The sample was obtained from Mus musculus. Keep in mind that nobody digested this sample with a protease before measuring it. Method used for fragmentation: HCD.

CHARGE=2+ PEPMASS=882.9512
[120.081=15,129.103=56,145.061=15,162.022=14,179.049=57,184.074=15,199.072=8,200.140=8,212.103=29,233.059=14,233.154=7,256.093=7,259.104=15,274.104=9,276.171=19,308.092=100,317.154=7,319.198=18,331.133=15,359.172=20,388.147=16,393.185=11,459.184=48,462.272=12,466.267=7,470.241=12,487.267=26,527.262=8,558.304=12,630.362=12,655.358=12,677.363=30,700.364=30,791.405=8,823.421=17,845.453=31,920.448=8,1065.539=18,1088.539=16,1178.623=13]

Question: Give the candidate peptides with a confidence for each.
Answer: [Acetyl]-SSGNAKIGYPAPNFKAT
Confidence: 99%
Runners-up: -

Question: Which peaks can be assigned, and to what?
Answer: 459.184 is b5; 845.453 is y8; 700.364 is b7; 677.363 is y6; 487.267 is int(PNFK); 359.172 is int(PNF); 1065.539 is y10; 319.198 is y3; 823.421 is b16(2+); 388.147 is b4; 1088.539 is b11; 259.104 is int(SGN); 120.081 is imm F; 1178.623 is y11; 655.358 is int(PAPNFK); 462.272 is int(KIGY); 558.304 is int(PNFKA); 274.104 is b3; 199.072 is b2-H2O; 920.448 is b9; 527.262 is int(PAPNF); 466.267 is y4; 256.093 is b3-H2O

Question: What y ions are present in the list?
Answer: y3, y4, y6, y8, y10 and y11.